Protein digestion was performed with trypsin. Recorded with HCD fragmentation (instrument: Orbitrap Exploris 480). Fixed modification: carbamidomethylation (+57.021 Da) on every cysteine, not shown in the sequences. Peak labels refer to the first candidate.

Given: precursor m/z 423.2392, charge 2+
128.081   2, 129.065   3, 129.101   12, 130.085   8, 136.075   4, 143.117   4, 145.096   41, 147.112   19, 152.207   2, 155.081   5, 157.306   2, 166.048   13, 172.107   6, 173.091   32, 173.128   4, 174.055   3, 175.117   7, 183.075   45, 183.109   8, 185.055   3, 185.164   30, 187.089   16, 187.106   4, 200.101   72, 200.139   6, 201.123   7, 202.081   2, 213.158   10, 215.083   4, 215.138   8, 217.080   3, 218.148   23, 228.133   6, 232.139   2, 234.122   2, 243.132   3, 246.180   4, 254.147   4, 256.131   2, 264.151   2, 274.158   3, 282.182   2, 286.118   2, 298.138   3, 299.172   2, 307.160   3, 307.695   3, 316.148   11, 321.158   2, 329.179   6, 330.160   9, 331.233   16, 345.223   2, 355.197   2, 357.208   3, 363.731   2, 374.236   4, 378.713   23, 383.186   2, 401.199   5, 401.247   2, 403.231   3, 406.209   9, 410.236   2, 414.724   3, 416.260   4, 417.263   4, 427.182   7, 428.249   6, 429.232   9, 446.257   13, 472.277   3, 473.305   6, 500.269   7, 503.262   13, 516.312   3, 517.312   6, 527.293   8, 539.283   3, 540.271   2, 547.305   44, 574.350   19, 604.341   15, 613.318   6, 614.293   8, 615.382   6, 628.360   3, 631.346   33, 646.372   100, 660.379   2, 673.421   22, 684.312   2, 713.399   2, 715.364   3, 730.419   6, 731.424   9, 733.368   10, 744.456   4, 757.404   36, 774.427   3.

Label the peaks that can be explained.
147.112 [y1 +K], 218.148 [y2 +A], 331.233 [y3 +L], 446.257 [y4 +D], 547.305 [y5 +T], 274.158 [y5++], 646.372 [y6 +V], 774.427 [y7 +Q], 200.101 [b2 +AQ], 299.172 [b3 +V], 129.101 [y1-H2O], 130.085 [y1-NH3], 200.139 [y2-H2O], 201.123 [y2-NH3], 428.249 [y4-H2O], 429.232 [y4-NH3], 628.360 [y6-H2O], 757.404 [y7-NH3], 378.713 [y7-H2O++], 183.075 [b2-NH3], 383.186 [b4-NH3], 172.107 [a2], 414.724 [p-NH3++], 217.080 [internal-TD], 228.133 [internal-QV], 298.138 [internal-VTD-H2O], 316.148 [internal-VTD], 329.179 [internal-QVT], 401.199 [internal-TDLA]

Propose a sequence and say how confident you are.
AQVTDLAK (almost certain, 99%)

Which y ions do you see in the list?
y1, y2, y3, y4, y5, y6 and y7.